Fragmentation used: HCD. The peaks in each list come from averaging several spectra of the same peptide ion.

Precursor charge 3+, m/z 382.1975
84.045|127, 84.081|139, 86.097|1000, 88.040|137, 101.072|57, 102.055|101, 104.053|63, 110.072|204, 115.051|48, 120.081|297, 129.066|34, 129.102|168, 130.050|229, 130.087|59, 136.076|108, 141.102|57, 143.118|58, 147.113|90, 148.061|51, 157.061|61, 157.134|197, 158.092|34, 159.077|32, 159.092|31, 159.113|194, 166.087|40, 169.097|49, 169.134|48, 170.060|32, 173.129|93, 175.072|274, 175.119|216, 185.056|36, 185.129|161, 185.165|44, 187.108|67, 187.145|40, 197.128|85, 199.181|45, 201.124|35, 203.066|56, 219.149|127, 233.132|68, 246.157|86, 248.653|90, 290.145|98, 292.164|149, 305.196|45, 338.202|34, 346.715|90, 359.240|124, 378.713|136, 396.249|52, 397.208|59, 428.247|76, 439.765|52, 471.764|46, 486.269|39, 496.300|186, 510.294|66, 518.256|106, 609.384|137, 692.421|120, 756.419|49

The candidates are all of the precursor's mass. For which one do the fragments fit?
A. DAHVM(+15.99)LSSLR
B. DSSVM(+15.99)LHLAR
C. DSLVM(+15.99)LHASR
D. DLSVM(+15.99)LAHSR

Answer: B, DSSVM(+15.99)LHLAR.

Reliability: secure, 99%
What each peak is: 175.119 is y1; 246.157 is y2; 359.240 is y3; 496.300 is y4; 248.653 is y4++; 609.384 is y5; 305.196 is y5++; 756.419 is y6; 378.713 is y6++; 428.247 is y7++; 471.764 is y8++; 203.066 is b2; 158.092 is y1-NH3; 692.421 is y6-CH4SO; 346.715 is y6-CH4SO++; 396.249 is y7-CH4SO++; 439.765 is y8-CH4SO++; 185.056 is b2-H2O; 88.040 is a1; 175.072 is a2; 157.134 is internal-LA-CO; 159.113 is internal-SV-CO; 169.097 is internal-SV-H2O; 185.129 is internal-LA; 187.108 is internal-SV; 86.097 is imm. L/I; 104.053 is imm. M; 110.072 is imm. H